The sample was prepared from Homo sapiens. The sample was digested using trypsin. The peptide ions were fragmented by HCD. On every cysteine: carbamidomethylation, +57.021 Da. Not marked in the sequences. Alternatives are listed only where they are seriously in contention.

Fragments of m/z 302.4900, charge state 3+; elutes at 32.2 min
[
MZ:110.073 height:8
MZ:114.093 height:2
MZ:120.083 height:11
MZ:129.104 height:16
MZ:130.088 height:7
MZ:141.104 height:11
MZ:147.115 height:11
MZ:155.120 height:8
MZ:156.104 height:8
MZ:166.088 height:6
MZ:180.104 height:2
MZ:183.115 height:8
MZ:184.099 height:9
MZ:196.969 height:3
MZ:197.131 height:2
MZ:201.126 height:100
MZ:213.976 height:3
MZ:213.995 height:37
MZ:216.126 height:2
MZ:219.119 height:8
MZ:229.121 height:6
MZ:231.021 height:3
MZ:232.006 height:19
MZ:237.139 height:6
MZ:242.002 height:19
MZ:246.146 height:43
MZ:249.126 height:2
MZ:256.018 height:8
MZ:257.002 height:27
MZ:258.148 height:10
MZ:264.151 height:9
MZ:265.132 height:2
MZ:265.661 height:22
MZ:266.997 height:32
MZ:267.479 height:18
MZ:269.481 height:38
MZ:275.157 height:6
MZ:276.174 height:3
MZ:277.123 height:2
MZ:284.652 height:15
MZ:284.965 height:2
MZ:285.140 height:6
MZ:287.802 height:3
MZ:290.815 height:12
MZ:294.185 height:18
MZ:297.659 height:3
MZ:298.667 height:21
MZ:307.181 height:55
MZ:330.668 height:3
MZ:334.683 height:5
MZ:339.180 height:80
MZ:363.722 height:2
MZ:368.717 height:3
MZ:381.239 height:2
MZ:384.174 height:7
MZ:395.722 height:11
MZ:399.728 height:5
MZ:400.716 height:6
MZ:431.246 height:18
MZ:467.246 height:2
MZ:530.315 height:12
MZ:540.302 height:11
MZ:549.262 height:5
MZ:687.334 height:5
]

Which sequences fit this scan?
DIM(ox)VHFK (prob. 0.99)

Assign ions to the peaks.
147.115 y1, 294.185 y2, 431.246 y3, 216.126 y3^2, 530.315 y4, 265.661 y4^2, 339.180 y5^2, 395.722 y6^2, 264.151 y6^3, 229.121 b2, 129.104 y1-H2O, 130.088 y1-NH3, 276.174 y2-H2O, 307.181 y5-CH4SO^2, 330.668 y5-NH3^2, 363.722 y6-CH4SO^2, 201.126 a2, 384.174 int. M(ox)VH, 110.073 imm(H), 120.083 imm(F)